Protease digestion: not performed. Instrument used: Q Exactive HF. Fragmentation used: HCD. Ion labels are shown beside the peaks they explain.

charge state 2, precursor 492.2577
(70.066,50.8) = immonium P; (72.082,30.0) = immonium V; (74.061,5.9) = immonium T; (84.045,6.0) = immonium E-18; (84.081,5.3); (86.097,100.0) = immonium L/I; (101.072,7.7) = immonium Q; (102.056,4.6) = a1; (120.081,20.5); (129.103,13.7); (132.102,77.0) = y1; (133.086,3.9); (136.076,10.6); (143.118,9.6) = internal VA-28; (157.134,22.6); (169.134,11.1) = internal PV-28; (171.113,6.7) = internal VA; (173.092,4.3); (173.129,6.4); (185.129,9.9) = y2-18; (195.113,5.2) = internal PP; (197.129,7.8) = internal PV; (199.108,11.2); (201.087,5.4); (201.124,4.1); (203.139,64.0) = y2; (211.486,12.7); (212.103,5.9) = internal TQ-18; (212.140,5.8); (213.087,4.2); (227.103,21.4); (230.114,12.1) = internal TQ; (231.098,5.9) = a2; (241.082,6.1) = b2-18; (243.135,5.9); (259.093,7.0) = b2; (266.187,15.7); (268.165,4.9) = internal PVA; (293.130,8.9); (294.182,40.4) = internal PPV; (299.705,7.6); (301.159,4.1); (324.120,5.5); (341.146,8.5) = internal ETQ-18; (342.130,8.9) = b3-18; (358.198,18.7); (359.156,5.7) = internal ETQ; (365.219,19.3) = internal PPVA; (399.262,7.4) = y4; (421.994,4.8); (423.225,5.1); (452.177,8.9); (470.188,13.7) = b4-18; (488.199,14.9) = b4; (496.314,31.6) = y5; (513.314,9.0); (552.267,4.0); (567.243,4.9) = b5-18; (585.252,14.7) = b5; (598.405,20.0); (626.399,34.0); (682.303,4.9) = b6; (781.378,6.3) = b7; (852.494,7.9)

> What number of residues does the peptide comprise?
9 amino acid residues.

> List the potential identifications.
#1 EETQPPVAL	secure

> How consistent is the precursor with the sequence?
Calculation gives m/z 492.2558, hence an error of +3.8 ppm.

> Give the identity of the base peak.
Ion: immonium L/I. m/z: 86.097. Corresponds to the immonium ion of leucine or isoleucine.